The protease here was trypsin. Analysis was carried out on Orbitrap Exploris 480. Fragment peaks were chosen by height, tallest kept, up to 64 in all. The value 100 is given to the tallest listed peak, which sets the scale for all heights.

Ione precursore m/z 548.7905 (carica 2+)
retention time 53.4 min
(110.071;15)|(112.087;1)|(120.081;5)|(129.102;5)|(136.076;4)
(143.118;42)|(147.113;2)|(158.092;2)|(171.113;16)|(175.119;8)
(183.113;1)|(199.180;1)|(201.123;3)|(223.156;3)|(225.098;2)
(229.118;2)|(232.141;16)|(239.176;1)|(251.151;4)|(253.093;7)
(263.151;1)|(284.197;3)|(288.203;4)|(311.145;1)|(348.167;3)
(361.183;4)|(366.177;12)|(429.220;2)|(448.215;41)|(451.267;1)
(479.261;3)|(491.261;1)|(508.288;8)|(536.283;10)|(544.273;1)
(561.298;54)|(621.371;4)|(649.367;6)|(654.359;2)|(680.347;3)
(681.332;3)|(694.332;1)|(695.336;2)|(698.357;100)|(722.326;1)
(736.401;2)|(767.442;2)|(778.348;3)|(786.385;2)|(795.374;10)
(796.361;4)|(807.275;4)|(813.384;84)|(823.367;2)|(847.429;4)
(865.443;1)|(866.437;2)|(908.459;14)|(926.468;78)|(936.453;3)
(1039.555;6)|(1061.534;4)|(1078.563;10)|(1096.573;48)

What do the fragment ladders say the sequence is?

The 2+ precursor at m/z 548.7905 corresponds to a neutral mass of 1095.566 Da.

Beginning at water plus a proton (19.018), read the y ions from the C-terminus:
y1 175.119: +156.101 = R
y2 232.141: +57.022 = G
y3 361.183: +129.042 = E
y4 448.215: +87.032 = S
y5 561.298: +113.083 = L/I
y6 698.357: +137.059 = H
y7 813.384: +115.027 = D
y8 926.468: +113.084 = L/I
y9 1039.555: +113.087 = L/I
From the end of the y ladder to the whole peptide (MH+): 57.02 = G

The b series goes from the N-terminus, and its starting value is a proton (1.007):
b2 171.113: +170.106 = tentatively A + V, or G + L/I, order unknown
b3 284.197: +113.084 = L/I
b5 536.283: +252.086 = tentatively D + H, order unknown
b6 649.367: +113.084 = L/I
b7 736.401: +87.034 = S
b8 865.443: +129.042 = E
Spacing between the final b ion and MH+ minus water: 213.12 = tentatively G + R, or N + V, order unknown

GILDHLSEGR matches; calculated mass 1095.567 Da. The masses do not tell L from I, so that choice is not read from the ladders.

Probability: 0.99
Fragment matches:
175.119 y1
232.141 y2
361.183 y3
448.215 y4
561.298 y5
698.357 y6
813.384 y7
926.468 y8
1039.555 y9
171.113 b2
284.197 b3
536.283 b5
649.367 b6
736.401 b7
865.443 b8
158.092 y1-NH3
544.273 y5-NH3
680.347 y6-H2O
681.332 y6-NH3
795.374 y7-H2O
796.361 y7-NH3
908.459 y8-H2O
847.429 b8-H2O
143.118 a2
508.288 a5
621.371 a6
1096.573 prec
183.113 internal LS-H2O
201.123 internal LS
223.156 internal HL-CO
225.098 internal DH-CO
229.118 internal LD
251.151 internal HL
253.093 internal DH
366.177 internal LDH
479.261 internal ILDH
110.071 imm(H)
112.087 imm(R-NH3)